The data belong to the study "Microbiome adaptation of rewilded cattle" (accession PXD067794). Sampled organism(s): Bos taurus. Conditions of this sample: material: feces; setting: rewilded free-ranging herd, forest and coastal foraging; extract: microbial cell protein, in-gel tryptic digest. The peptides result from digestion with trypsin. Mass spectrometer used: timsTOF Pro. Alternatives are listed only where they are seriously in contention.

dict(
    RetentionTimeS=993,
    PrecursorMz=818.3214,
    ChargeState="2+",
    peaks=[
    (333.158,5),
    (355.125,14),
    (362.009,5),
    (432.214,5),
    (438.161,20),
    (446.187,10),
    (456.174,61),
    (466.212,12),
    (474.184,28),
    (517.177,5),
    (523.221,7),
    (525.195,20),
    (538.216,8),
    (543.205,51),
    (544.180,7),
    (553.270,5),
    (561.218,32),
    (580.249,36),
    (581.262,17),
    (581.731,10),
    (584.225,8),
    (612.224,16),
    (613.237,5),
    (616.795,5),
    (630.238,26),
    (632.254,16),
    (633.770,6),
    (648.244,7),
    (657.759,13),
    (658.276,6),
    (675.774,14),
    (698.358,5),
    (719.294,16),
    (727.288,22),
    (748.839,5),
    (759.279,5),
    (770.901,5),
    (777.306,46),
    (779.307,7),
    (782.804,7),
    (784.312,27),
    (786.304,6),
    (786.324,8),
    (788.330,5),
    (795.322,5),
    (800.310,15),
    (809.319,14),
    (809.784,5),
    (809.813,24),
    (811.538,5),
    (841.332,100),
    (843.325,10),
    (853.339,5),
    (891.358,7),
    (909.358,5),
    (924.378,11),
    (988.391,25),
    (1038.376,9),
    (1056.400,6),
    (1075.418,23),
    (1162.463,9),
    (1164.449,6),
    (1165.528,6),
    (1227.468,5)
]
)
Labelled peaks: 466.212: y4, 523.221: y5 +G, 580.249: y6 +G, 727.288: y7 +M[+15.9949], 784.312: y8 +G, 841.332: y9 +G, 988.391: y10 +F, 1075.418: y11 +S, 538.216: y11^2, 1162.463: y12 +S, 581.731: y12^2, 632.254: y13^2 +T, 675.774: y14^2 +S, 719.294: y15^2 +S, 474.184: b5, 561.218: b6 +S, 648.244: b7 +S, 795.322: b8 +F, 909.358: b10 +GG, 1056.400: b11 +M[+15.9949], 1227.468: b14 +GGG, 355.125: b4-18, 456.174: b5-18, 543.205: b6-18, 544.180: b6-17, 630.238: b7-18, 777.306: b8-18, 891.358: b10-18, 1038.376: b11-18, 446.187: a5, 786.324: prec-64^2, 809.319: prec-18^2, 809.813: prec-17^2
Proposed sequence: [-17.0265]-QSSSTSSFGGM[+15.9949]GGGSM[+15.9949]R
Confidence in the match: confident, 99%
Modifications: cyclisation to pyroglutamate on the N-terminus, oxidation on M11 and oxidation on M16
Chemical formula: C62H98N20O28S2
Bonds covered: 13 of 16
From protein: Keratin, type I cytoskeletal 19 (KRT19, P08728)
Residues: 8-24